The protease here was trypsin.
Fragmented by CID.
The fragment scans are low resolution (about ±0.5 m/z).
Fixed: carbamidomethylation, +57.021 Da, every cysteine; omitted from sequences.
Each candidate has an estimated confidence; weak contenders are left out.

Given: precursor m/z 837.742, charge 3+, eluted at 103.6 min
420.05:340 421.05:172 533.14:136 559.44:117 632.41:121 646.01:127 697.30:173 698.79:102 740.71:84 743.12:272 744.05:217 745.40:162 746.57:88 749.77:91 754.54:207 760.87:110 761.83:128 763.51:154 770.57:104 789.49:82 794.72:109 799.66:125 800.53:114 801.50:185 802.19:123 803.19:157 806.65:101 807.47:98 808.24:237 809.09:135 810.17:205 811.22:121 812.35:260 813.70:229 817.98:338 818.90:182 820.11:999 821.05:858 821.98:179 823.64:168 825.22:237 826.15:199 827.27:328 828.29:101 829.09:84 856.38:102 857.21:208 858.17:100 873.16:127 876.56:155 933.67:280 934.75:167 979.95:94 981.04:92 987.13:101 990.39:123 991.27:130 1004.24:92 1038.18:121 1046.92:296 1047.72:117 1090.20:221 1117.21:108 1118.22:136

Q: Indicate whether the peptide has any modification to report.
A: Negative.

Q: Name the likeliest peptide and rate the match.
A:
  SVSQLMNLMDQFMENPLLSASR 99%

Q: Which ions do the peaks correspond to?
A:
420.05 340 y4
421.05 172 ?
533.14 136 y5
559.44 117 ?
632.41 121 ?
646.01 127 b6 or y6
697.30 173 ?
698.79 102 ?
740.71 84 ?
743.12 272 y7 or b7-NH3
744.05 217 ?
745.40 162 ?
746.57 88 ?
749.77 91 ?
754.54 207 ?
760.87 110 ?
761.83 128 ?
763.51 154 ?
770.57 104 ?
789.49 82 ?
794.72 109 ?
799.66 125 ?
800.53 114 ?
801.50 185 ?
802.19 123 ?
803.19 157 ?
806.65 101 ?
807.47 98 ?
808.24 237 ?
809.09 135 ?
810.17 205 ?
811.22 121 ?
812.35 260 ?
813.70 229 ?
817.98 338 ?
818.90 182 ?
820.11 999 y14++
821.05 858 ?
821.98 179 ?
823.64 168 ?
825.22 237 ?
826.15 199 ?
827.27 328 ?
828.29 101 ?
829.09 84 ?
856.38 102 ?
857.21 208 y8
858.17 100 y8 13C
873.16 127 b8
876.56 155 ?
933.67 280 ?
934.75 167 ?
979.95 94 ?
981.04 92 ?
987.13 101 ?
990.39 123 ?
991.27 130 ?
1004.24 92 b9
1038.18 121 ?
1046.92 296 ?
1047.72 117 ?
1090.20 221 ?
1117.21 108 y10
1118.22 136 ?

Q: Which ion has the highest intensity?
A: That peak, m/z 820.11, is y14++: the last 14 residues (MDQFMENPLLSASR), charge 2+.

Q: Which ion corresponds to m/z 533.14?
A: It is y5 at m/z 533.14: the last 5 residues (LSASR), charge 1+.

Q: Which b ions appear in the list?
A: b8 and b9.